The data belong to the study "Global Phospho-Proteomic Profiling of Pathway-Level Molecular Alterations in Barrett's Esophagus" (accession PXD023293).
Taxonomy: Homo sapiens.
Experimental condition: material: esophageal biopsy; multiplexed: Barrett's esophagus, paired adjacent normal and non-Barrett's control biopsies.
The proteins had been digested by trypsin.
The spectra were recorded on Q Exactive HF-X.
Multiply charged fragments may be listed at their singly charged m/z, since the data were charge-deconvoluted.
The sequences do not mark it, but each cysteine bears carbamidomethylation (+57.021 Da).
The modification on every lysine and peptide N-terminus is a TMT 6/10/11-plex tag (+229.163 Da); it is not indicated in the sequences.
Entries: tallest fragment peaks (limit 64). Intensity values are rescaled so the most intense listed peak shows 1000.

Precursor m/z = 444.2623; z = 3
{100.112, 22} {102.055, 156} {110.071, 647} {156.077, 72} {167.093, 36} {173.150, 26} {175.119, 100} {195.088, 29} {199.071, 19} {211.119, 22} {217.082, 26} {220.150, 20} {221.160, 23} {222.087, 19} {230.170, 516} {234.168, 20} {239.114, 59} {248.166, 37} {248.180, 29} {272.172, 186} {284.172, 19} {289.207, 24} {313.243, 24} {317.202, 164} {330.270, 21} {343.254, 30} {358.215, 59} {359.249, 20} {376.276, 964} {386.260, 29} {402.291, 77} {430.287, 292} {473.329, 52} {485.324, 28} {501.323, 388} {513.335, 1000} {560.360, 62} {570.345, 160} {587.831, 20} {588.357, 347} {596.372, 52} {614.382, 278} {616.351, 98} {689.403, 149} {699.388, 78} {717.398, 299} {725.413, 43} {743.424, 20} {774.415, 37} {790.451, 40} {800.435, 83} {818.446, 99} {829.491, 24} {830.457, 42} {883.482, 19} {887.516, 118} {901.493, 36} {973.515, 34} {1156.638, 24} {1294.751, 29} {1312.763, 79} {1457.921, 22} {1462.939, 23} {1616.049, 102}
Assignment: SIASETHK, almost certain
Elemental formula: C52[13C]8H101N13[15N]2O18 | Calculated mass: 1329.7658 Da | Error: -0.6 ppm | Bonds covered: 7 of 7 | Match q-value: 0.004 | From protein: Poly(U)-binding-splicing factor PUF60 (PUF60, Q9UHX1) | Location: 520-527 | Species: Homo sapiens | Termini: one end was not made by the enzyme
Labelled peaks: 376.28: y1, 513.34: y2, 614.38: y3, 743.42: y4, 830.46: y5, 901.49: y6, 317.20: b1, 430.29: b2, 501.32: b3, 588.36: b4, 717.40: b5, 818.45: b6, 359.25: y1-NH3, 596.37: y3-H2O, 725.41: y4-H2O, 883.48: y6-H2O, 570.35: b4-H2O, 699.39: b5-H2O, 800.44: b6-H2O, 289.21: a1, 402.29: a2, 473.33: a3, 560.36: a4, 689.40: a5, 790.45: a6, 199.07: int. SE-H2O, 211.12: int. TH-CO, 217.08: int. SE, 239.11: int. TH, 102.06: Imm-E, 110.07: Imm-H, 230.17: whole tag